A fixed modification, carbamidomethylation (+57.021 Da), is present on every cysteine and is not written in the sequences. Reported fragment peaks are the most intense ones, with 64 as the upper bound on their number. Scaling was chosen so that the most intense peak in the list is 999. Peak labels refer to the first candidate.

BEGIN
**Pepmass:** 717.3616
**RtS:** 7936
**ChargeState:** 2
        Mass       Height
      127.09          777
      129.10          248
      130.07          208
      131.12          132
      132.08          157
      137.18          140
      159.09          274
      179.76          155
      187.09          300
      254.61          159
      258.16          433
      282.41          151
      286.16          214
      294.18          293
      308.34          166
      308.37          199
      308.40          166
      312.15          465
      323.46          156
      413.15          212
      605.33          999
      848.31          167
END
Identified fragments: 294.18 (y2); 605.33 (y5); 286.16 (b2); 129.10 (y1-H2O); 258.16 (a2); 312.15 (int(PVD)); 159.09 (imm(W))
Ranking:
#1 VWEWDIPVDFK 90%
PTMs: none; Monoisotopic mass: 1432.7027 Da; Matched intensity: 47%; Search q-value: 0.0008; Protein match: Pre-mRNA-processing factor 17 (CDC40, O60508); Protein's organism: Homo sapiens; Measured neutral mass: 1432.709 Da; Order taken from the database: V1-W2, E3-I6, P7-D9, F10-K11

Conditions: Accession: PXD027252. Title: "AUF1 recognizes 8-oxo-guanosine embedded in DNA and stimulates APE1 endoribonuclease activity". Sample origin: Homo sapiens. The peptides come from proteins digested with trypsin. Run on Q Exactive, fragmented with HCD.